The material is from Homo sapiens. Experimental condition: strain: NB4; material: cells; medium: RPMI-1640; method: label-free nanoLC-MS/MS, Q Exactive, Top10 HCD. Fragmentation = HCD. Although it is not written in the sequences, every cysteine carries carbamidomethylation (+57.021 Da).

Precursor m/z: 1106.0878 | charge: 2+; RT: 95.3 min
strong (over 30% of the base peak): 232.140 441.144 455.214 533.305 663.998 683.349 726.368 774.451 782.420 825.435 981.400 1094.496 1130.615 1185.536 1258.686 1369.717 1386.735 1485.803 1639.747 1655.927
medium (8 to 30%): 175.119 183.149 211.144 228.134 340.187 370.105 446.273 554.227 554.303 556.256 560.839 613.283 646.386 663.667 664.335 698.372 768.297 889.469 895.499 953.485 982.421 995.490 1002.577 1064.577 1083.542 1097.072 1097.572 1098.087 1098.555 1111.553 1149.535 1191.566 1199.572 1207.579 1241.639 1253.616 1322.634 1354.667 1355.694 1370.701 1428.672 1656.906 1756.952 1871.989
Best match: PLEDTGLVQQQLDQLSTIGR, probability 99%
Mods: none; Theoretical neutral mass: 2210.1543 Da; Share of listed intensity explained: 50%; Protein's organism: Homo sapiens; Precursor neutral mass: 2210.161 Da
Ion assignments: 175.119 = y1 | 183.149 = a2 | 211.144 = b2 | 228.134 = internal VQ | 232.140 = y2 | 340.187 = b3 | 446.273 = y4 | 455.214 = b4 | 533.305 = y5 | 556.256 = b5 | 613.283 = b6 | 646.386 = y6 | 698.372 = a7 | 726.368 = b7 | 774.451 = y7 | 825.435 = b8 | 889.469 = y8 | 953.485 = b9 | 1097.072 = precursor-H2O²⁺ | 1097.572 = precursor-NH3²⁺ | 1130.615 = y10 | 1241.639 = y11-NH3 | 1258.686 = y11 | 1369.717 = y12-NH3 | 1386.735 = y12 | 1485.803 = y13 | 1655.927 = y15 | 1756.952 = y16 | 1871.989 = y17